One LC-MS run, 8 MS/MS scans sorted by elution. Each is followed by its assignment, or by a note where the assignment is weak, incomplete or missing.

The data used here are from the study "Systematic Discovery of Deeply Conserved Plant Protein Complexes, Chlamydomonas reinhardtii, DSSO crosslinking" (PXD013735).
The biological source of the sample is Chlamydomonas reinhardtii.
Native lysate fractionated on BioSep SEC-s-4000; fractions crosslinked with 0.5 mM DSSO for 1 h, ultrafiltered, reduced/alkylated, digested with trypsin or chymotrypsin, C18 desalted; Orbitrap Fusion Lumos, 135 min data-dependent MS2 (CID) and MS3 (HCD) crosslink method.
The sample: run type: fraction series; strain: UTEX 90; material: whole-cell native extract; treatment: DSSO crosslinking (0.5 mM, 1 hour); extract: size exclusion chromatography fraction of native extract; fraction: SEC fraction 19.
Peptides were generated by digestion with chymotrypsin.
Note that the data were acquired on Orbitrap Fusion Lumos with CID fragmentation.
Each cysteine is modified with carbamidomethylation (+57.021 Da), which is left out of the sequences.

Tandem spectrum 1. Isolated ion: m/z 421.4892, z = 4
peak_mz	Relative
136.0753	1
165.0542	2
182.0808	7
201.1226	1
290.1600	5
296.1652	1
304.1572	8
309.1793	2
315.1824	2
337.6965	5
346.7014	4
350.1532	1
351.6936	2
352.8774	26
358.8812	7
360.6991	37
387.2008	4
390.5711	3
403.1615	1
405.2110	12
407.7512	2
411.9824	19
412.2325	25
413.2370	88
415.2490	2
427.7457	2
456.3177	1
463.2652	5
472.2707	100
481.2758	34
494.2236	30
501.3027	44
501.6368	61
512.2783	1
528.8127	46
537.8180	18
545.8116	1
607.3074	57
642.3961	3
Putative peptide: KYSDLIEKLPTRAF selected as M+2
Reliability: good
Runners-up: none in contention
Modifications: none | Monoisotopic mass: 1679.9247 Da | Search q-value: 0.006 | Measured neutral mass: 1681.928 Da (M+2 peak)
Labelled peaks: 296.1652 y5++, 481.2758 y8++, 537.8180 y9++, 358.8812 y9+++, 494.2236 b4, 607.3074 b5, 304.1572 b5++, 360.6991 b6++, 545.8116 b9++, 407.7512 y7-H2O++, 472.2707 y8-H2O++, 528.8127 y9-H2O++, 351.6936 b6-H2O++, 136.0753 imm(Y)

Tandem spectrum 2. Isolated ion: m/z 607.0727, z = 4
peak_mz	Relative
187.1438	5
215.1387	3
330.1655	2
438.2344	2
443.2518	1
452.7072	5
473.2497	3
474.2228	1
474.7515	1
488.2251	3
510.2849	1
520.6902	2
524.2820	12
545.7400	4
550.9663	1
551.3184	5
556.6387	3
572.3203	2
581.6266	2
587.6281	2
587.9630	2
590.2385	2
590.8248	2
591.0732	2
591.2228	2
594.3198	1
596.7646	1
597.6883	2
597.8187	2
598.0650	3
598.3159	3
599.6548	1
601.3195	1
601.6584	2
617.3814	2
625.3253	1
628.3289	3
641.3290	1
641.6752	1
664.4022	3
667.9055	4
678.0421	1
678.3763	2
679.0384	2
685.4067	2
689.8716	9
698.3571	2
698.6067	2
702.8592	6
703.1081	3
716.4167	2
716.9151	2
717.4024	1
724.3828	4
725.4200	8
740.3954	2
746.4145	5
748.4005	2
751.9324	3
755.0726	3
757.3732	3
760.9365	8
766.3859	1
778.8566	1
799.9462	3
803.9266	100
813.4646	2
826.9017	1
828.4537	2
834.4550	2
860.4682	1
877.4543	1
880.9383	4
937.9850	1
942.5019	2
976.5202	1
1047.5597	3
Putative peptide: LKEDAAEM(ox)ADTVKITQLIKQY selected as M+1
Reliability: firm
Runners-up: none in contention
Modifications: oxidation on M8 | Monoisotopic mass: 2423.2618 Da | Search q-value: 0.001 | Measured neutral mass: 2424.262 Da (M+1 peak)
Labelled peaks: 438.2344 y3, 551.3184 y4, 664.4022 y5, 617.3814 y10++, 667.9055 y11++, 725.4200 y12++, 760.9365 y13++, 834.4550 y14++, 556.6387 y14+++, 599.6548 y15+++, 628.3289 b6, 757.3732 b7, 452.7072 b8++, 488.2251 b9++, 545.7400 b10++, 766.3859 b14++, 880.9383 b16++, 587.6281 b16+++, 625.3253 b17+++, 748.4005 b20+++, 716.4167 y12-H2O++, 751.9324 y13-H2O++, 590.8248 precursor-CH4SO++++, 587.9630 b16+++ isotope, 591.0732 precursor-CH4SO++++ isotope, 716.9151 y12-H2O++ isotope

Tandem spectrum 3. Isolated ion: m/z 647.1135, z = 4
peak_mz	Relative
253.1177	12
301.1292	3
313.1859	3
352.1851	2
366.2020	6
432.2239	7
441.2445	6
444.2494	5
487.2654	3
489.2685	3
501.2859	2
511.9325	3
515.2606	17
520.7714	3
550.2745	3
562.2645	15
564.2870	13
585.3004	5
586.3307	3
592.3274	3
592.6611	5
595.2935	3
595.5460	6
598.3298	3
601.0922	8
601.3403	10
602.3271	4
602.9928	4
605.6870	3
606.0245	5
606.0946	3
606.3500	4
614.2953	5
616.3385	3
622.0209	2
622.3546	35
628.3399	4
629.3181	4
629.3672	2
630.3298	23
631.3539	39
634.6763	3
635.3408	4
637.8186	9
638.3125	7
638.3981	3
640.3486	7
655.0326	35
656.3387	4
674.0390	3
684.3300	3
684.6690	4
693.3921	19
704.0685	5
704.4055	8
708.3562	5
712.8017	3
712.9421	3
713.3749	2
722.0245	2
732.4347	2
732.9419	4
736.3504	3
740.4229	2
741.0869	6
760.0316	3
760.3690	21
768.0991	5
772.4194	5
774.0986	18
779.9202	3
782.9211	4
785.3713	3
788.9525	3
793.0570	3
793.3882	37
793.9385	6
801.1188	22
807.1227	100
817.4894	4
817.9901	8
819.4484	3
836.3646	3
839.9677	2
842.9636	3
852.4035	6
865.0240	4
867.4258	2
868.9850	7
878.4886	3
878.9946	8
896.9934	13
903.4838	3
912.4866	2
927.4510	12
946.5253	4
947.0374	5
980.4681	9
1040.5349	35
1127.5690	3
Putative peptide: DAAIDPKVAAVKVQGLSEVAGKATVF selected as M+1
Reliability: fair
Runners-up: none in contention
Measured neutral mass: 2584.425 Da (M+1 peak)
Labelled peaks: 366.2020 y3, 622.3546 y6, 693.3921 y7, 788.9525 b16++, 896.9934 b18++, 598.3298 b18+++, 946.5253 b19++, 631.3539 b19+++, 655.0326 b20+++, 674.0390 b21+++, 740.4229 b23+++, 774.0986 b24+++, 807.1227 b25+++, 903.4838 y9-H2O, 878.9946 y18-H2O++

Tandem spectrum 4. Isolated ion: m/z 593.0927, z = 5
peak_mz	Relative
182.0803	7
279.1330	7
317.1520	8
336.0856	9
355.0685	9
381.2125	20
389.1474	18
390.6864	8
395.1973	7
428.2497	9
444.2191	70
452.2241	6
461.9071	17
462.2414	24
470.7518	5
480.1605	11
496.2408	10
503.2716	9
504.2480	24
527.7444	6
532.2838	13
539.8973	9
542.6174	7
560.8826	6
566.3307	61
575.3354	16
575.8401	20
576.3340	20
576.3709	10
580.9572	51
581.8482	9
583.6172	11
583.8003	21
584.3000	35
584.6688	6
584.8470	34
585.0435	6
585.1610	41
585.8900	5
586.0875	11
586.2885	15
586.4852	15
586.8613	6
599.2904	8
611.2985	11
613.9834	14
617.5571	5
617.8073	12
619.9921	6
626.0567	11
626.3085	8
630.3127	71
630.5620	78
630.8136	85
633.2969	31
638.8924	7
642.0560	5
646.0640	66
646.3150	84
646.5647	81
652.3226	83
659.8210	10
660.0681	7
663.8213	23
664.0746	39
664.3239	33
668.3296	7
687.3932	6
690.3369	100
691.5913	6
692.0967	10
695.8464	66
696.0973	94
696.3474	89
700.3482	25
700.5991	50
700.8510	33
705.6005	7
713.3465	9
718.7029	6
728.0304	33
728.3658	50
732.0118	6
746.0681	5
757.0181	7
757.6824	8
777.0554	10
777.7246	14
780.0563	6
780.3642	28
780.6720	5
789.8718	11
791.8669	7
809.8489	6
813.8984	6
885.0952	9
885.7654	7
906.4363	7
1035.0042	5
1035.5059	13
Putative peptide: ARTN(deam)GRDAIVRGDLEDVDNLFHDAKY
Reliability: fair
Runners-up: none in contention
Measured neutral mass: 2960.427 Da
Labelled peaks: 182.0803 y1, 381.2125 y3, 496.2408 y4, 633.2969 y5, 317.1520 y5++, 780.3642 y6, 390.6864 y6++, 504.2480 y8++, 611.2985 y10++, 789.8718 y13++, 444.2191 b4, 461.9071 b13+++, 542.6174 b15+++, 580.9572 b16+++, 613.9834 b17+++, 652.3226 b18+++, 1035.0042 b19++, 690.3369 b19+++, 728.0304 b20+++, 777.0554 b21+++, 452.2241 internal HDAK, 462.2414 b13+++ isotope, 728.3658 b20+++ isotope

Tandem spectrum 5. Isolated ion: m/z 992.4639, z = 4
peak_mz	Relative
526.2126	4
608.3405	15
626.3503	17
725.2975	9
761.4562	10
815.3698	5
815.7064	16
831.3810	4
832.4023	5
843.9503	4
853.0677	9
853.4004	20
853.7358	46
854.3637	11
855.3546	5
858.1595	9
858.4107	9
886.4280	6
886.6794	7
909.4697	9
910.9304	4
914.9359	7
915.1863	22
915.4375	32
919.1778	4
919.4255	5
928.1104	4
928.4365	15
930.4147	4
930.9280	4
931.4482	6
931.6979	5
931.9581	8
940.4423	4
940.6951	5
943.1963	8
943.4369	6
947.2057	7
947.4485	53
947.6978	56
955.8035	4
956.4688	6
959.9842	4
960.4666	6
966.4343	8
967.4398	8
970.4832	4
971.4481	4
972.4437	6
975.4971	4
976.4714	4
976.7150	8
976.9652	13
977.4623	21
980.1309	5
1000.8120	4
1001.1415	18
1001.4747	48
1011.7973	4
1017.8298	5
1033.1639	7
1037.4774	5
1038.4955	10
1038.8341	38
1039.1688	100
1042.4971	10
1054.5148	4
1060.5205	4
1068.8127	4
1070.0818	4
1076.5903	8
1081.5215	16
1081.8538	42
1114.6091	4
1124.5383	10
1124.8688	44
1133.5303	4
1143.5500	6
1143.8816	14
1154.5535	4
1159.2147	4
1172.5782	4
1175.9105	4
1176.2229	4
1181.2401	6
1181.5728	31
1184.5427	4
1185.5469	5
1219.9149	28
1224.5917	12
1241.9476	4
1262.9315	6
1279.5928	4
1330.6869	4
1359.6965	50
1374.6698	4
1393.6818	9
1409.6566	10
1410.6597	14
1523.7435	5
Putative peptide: GPERLPNPEAAM(ox)QHDAEKHGFDLPQFAIQEGLDEY selected as M+1
Reliability: fair
Runners-up: none in contention
Measured neutral mass: 3965.826 Da (M+1 peak)
Labelled peaks: 725.2975 y6, 966.4343 y8, 1037.4774 y9, 1184.5427 y10, 1409.6566 y12, 853.7358 y22+++, 1176.2229 y31+++, 1279.5928 b12, 930.4147 b17++, 815.3698 b22+++, 853.0677 b23+++, 928.1104 b25+++, 1000.8120 b27+++, 1038.4955 b28+++, 815.7064 b22+++ isotope, 853.4004 b23+++ isotope, 928.4365 b25+++ isotope, 967.4398 y8 isotope, 1001.1415 b27+++ isotope, 1001.4747 b27+++ 2nd isotope, 1038.8341 b28+++ isotope, 1039.1688 b28+++ 2nd isotope, 1185.5469 y10 isotope, 1410.6597 y12 isotope

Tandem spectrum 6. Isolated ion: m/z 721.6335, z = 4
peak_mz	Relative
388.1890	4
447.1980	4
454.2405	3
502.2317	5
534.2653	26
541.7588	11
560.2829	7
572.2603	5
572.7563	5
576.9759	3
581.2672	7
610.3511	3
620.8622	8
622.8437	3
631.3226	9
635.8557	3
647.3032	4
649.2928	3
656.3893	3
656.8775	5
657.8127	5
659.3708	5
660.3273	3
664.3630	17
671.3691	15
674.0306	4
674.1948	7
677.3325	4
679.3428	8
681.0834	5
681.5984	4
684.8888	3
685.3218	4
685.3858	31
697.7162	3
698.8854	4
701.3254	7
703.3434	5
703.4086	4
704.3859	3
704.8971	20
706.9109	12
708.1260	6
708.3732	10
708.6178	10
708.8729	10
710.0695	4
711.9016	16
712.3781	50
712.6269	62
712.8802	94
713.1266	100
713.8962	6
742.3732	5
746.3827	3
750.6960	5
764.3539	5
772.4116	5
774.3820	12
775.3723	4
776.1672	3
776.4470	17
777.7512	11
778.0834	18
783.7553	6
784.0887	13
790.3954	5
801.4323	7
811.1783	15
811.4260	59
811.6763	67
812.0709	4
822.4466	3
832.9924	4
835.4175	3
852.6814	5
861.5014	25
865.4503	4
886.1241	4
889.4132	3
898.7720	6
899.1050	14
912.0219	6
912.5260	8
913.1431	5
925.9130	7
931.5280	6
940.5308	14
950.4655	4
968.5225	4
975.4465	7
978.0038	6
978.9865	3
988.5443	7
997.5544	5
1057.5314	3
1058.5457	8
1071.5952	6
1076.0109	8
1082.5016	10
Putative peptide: KNSGFPGSNNGTGLFQTIVGLKVREVY selected as M+1
Reliability: good
Runners-up: none in contention
Modifications: none | Monoisotopic mass: 2881.5086 Da | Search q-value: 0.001 | Measured neutral mass: 2882.505 Da (M+1 peak)
Labelled peaks: 776.4470 y13++, 832.9924 y14++, 861.5014 y15++, 912.0219 y16++, 940.5308 y17++, 997.5544 y18++, 783.7553 y22+++, 534.2653 b5, 631.3226 b6, 775.3723 b8, 388.1890 b8++, 889.4132 b9, 502.2317 b10++, 581.2672 b12++, 931.5280 y17-H2O++, 988.5443 y18-H2O++, 572.2603 b12-H2O++, 572.7563 b12-NH3++, 784.0887 y22+++ isotope, 912.5260 y16++ isotope

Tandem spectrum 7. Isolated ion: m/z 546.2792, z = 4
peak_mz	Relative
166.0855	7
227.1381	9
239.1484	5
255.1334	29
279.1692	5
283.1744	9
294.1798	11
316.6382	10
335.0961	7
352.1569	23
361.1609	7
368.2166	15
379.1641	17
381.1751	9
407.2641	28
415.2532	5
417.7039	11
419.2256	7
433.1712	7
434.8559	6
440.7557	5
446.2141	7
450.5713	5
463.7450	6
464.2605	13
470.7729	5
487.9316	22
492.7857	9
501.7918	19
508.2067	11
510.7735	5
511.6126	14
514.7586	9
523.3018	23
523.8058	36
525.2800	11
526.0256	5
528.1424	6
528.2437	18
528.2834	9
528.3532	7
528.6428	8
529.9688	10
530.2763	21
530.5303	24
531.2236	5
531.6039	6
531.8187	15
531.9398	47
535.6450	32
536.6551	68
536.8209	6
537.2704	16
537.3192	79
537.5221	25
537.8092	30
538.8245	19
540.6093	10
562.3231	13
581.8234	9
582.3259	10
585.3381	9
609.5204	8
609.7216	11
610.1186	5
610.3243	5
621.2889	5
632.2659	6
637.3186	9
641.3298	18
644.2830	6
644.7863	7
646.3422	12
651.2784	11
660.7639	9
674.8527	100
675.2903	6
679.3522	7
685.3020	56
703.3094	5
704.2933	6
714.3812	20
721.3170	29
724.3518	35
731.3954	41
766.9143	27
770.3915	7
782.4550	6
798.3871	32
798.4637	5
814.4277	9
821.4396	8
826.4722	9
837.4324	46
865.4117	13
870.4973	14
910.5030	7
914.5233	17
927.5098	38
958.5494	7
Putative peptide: M(ox)ISNSTAIGEIFSRLDHKF
Reliability: firm
Runners-up: none in contention
Modifications: oxidation on M1 | Monoisotopic mass: 2181.0888 Da | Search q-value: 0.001 | Measured neutral mass: 2181.088 Da | Peptide ends: one end was not made by the enzyme
Labelled peaks: 166.0855 y1, 294.1798 y2, 525.2800 y8++, 581.8234 y9++, 646.3422 y10++, 674.8527 y11++, 731.3954 y12++, 487.9316 y12+++, 766.9143 y13++, 511.6126 y13+++, 641.3298 y17+++, 721.3170 b7, 531.2236 b5-H2O, 632.2659 b6-H2O, 703.3094 b7-H2O, 704.2933 b7-NH3, 530.2763 precursor-CH4SO++++, 530.5303 precursor-CH4SO++++ isotope, 582.3259 y9++ isotope

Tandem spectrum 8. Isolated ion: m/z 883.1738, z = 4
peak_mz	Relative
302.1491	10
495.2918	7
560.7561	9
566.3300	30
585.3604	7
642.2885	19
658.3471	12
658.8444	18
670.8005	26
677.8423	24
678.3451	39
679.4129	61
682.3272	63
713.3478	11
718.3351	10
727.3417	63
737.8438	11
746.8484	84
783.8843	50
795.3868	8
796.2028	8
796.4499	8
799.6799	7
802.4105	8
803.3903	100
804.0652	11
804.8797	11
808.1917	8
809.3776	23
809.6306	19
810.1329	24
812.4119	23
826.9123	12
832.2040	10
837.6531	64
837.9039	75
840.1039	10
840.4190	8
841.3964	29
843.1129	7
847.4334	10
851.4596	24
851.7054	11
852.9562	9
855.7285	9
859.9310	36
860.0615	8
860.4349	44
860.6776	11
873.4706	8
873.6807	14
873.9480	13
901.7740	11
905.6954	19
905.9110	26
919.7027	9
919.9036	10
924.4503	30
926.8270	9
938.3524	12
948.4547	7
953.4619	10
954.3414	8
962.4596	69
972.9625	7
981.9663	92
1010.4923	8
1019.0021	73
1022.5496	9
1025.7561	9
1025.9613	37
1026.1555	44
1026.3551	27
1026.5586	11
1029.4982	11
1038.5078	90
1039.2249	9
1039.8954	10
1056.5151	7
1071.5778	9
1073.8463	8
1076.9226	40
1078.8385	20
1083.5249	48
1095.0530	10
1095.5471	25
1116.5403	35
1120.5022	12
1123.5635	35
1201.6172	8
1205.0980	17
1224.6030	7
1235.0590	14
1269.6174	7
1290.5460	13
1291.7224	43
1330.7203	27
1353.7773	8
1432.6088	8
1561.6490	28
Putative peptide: YM(ox)RPQDALEYGIIDEIIEPNEDKAEKAAQY selected as M+1
Reliability: good
Runners-up: none in contention
Modifications: oxidation on M2 | Monoisotopic mass: 3527.6766 Da | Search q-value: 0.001 | Measured neutral mass: 3528.666 Da (M+1 peak)
Labelled peaks: 682.3272 y12++, 746.8484 y13++, 803.3903 y14++, 859.9310 y15++, 924.4503 y16++, 981.9663 y17++, 1038.5078 y18++, 1095.0530 y19++, 1123.5635 y20++, 1205.0980 y21++, 1269.6174 y22++, 1120.5022 b9, 560.7561 b9++, 642.2885 b10++, 670.8005 b11++, 727.3417 b12++, 783.8843 b13++, 841.3964 b14++, 905.9110 b15++, 962.4596 b16++, 1019.0021 b17++, 1083.5249 b18++, 1073.8463 b28+++, 1116.5403 b29+++, 737.8438 y13-H2O++, 972.9625 y17-H2O++, 1029.4982 y18-H2O++, 1056.5151 b9-CH4SO, 718.3351 b12-H2O++, 953.4619 b16-H2O++, 1010.4923 b17-NH3++, 860.4349 y15++ isotope, 1095.5471 y19++ isotope